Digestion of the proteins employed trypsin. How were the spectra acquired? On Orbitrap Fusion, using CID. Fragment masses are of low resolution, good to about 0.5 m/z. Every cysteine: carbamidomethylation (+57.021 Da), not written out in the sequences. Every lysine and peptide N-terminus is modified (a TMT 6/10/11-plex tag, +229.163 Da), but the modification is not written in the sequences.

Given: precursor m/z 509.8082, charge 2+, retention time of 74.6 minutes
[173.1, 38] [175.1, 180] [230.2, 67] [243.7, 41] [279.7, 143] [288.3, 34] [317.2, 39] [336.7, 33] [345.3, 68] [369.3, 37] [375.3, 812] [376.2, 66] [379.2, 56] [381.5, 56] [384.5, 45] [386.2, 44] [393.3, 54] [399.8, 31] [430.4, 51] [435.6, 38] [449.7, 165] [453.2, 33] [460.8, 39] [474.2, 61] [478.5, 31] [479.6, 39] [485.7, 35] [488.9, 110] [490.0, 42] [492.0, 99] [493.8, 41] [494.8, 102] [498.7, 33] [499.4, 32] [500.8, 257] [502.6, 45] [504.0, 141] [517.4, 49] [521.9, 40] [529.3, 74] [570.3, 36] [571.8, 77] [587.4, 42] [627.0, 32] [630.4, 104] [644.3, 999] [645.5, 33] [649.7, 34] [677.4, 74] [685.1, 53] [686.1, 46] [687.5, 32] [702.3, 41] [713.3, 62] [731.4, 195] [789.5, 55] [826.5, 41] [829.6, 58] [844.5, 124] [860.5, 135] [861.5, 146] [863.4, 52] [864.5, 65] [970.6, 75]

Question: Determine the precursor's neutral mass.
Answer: 1017.602 Da, obtained as 2 × (m/z − 1.00728).

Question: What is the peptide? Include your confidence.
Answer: SLVDSIR
Confidence: 0.99
Other candidates: none close

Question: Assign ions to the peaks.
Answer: b(4) = 644.3 | y(3) = 375.3 | precursor-18(2+) = 500.8 | b(5) = 731.4 | y(1) = 175.1 | b(6) = 844.5 | b(3) = 529.3 | y(3) iso1 = 376.2 | b(5)-18 = 713.3 | b(6)-18 = 826.5 | b(1) = 317.2

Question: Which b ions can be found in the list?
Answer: b1, b3, b4, b5 and b6.

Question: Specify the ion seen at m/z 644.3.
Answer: You are looking at b(4) at m/z 644.3, which corresponds to the first 4 residues (SLVD), charge 1+.

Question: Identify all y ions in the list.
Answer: y1 and y3.